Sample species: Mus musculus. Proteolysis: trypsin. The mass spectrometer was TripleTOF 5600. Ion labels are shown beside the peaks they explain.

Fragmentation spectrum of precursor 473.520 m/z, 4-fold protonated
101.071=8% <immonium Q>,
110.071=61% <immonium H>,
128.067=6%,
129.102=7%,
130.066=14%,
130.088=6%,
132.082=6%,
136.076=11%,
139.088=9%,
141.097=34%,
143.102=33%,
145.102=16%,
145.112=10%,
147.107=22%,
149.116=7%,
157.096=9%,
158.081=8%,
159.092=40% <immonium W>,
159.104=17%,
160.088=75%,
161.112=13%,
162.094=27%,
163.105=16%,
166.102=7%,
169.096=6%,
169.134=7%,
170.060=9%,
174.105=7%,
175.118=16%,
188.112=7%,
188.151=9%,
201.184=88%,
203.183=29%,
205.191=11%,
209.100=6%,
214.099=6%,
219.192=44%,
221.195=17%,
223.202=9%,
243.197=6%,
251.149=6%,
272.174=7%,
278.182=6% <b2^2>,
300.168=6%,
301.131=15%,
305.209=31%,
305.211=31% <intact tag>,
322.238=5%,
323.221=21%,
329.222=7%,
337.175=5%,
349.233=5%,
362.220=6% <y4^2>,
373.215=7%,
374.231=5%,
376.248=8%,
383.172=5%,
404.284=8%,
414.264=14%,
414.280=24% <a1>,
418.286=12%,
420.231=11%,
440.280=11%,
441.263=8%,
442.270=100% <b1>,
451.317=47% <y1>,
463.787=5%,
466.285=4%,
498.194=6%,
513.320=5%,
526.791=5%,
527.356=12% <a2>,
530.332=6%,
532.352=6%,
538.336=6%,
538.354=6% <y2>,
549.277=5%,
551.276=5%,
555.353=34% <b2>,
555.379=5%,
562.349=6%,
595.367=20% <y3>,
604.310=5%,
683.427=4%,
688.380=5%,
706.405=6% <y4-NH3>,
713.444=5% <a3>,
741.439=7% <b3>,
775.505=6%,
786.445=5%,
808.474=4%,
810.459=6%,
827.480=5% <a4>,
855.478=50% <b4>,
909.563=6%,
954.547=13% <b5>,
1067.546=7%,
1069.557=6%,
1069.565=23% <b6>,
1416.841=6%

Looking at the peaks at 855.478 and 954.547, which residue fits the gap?
Observed 99.069, residue mass 99.068, matched to valine (V).

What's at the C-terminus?
The residue is lysine (K).

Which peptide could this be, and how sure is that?
(itraq8)-HLWNVDVQGSK(itraq8) 99%

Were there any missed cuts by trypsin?
There are none.

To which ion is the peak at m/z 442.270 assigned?
The ion observed at m/z 442.270 is b1. It represents the first residue (H), charge 1+.

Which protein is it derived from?
Argininosuccinate lyase (Asl, Q91YI0), residues 33 to 43.

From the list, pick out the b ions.
b1, b2, b3, b4, b5 and b6.